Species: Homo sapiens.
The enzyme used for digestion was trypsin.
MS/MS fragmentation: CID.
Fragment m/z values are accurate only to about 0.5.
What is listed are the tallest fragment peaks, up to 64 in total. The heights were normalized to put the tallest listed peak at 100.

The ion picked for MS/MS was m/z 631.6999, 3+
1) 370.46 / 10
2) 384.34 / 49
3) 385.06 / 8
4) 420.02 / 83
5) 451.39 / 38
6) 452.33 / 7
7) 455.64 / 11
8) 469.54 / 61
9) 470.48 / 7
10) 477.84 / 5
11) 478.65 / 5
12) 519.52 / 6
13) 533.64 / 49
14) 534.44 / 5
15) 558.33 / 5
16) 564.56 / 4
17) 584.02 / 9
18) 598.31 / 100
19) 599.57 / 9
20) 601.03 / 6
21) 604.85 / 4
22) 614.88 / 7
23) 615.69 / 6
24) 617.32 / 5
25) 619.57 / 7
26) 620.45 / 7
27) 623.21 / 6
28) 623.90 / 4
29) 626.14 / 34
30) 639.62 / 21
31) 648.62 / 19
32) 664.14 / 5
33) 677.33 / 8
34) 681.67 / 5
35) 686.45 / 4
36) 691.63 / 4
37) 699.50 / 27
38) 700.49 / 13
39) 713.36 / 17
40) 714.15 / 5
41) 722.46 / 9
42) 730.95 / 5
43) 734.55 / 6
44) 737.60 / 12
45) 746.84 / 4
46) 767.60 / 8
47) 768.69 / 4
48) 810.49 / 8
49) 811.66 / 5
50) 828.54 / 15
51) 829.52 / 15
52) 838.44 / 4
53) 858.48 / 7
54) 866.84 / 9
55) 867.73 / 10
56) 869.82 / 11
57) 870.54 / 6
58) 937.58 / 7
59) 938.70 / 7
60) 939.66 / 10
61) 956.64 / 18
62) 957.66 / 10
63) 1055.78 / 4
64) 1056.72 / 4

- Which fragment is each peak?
  * 451.39 = y1 +K[TMTpro]
* 699.50 = y3 +TF
* 828.54 = y4 +E
* 956.64 = y5 +Q
* 1055.78 = y6 +V
* 737.60 = y10²⁺
* 767.60 = b4
* 384.34 = b4²⁺
* 838.44 = b5 +A
* 420.02 = b5²⁺
* 937.58 = b6 +V
* 469.54 = b6²⁺
* 533.64 = b7²⁺ +Q
* 648.62 = b9²⁺ +ET
* 810.49 = y4-H2O
* 639.62 = b9-H2O²⁺
* 598.31 = y2 or b8²⁺
* 626.14 = prec-H2O³⁺
* 452.33 = y1 13C
* 700.49 = y3 13C
* 768.69 = b4 13C
* 811.66 = y4-H2O 13C
* 957.66 = y5 13C

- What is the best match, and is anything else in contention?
  [TMTpro]-DLPHAVQETFK[TMTpro]
Posterior probability: 99%

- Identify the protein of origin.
  Retinoblastoma-associated protein (RB1, P06400), residues 730 to 740.